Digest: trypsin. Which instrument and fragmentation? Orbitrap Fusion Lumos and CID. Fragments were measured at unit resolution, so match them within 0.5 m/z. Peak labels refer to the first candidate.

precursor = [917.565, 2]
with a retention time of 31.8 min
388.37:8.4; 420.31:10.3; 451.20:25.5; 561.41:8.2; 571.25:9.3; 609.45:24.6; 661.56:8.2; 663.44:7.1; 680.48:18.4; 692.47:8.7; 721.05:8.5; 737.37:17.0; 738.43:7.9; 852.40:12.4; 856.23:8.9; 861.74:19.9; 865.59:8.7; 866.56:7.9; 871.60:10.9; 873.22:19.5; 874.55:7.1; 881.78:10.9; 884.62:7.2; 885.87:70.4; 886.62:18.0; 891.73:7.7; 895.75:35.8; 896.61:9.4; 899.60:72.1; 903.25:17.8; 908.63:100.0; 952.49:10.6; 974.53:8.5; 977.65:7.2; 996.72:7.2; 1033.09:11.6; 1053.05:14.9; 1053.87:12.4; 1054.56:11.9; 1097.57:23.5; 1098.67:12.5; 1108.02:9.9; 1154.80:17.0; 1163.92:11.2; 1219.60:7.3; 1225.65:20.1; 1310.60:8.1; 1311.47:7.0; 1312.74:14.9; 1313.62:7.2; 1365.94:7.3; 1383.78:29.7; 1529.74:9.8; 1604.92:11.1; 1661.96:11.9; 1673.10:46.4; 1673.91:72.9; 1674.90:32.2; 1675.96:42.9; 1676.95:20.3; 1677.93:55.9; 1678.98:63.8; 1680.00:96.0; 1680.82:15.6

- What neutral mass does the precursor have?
  By the relation M = (m/z − 1.00728) × 2, M is 1833.115 Da.

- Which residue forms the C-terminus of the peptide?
  Lysine, K.

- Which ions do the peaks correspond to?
  451.20 → y1
609.45 → y3
680.48 → y4
996.72 → y7
1097.57 → y8
737.37 → b1
952.49 → b3
1154.80 → b5
1225.65 → b6
1312.74 → b7
1383.78 → b8
692.47 → b8^2
663.44 → y4-NH3
1365.94 → b8-H2O
908.63 → precursor-H2O^2
738.43 → b1 iso1
1098.67 → y8 iso1
1313.62 → b7 iso1

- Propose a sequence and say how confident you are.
  - (tmtpro)-K(tmtpro)TNTTASAK(tmtpro), near certain